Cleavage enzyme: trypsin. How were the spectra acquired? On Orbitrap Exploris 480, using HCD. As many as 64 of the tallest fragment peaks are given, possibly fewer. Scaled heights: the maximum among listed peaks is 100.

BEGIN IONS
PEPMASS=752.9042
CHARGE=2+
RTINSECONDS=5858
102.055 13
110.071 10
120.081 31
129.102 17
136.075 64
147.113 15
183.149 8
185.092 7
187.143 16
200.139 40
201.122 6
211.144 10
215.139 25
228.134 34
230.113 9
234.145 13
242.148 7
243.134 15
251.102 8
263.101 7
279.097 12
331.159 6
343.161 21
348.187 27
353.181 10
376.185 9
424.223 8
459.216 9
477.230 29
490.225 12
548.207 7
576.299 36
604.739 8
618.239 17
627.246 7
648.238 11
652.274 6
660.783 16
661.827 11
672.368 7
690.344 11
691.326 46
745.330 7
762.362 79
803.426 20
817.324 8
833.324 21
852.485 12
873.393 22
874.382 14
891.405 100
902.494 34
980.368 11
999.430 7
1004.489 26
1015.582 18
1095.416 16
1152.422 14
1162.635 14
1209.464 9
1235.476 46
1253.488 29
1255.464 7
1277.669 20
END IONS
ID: NLDFIVLNSLNDK
Confidence: near certain, 99%
Precursor mass error: +0.4 ppm
Matched intensity: 27%
Protein match: Coenzyme A biosynthesis bifunctional protein CoaBC (coaBC, A0A6N2VYR2)
Protein positions: 347-359
Protein's organism: Bacteroides intestinalis
Labelled peaks: 120.081 immonium F, 129.102 y1-H2O, 147.113 y1, 200.139 a2, 228.134 b2, 343.161 b3, 376.185 y3, 490.225 b4, 576.299 y5, 690.344 y6, 803.426 y7, 902.494 y8, 1015.582 y9, 1162.635 y10, 1277.669 y11
Likely also present: YDTMHGQFDGTIEADVENSK (3+, m/z 752.99): 234.145 y2, 279.097 b2, 348.187 y3, 477.230 y4, 691.326 y6, 762.362 y7, 833.324 b7, 891.405 y8, 1004.489 y9, 1095.416 b9, 1253.488 b11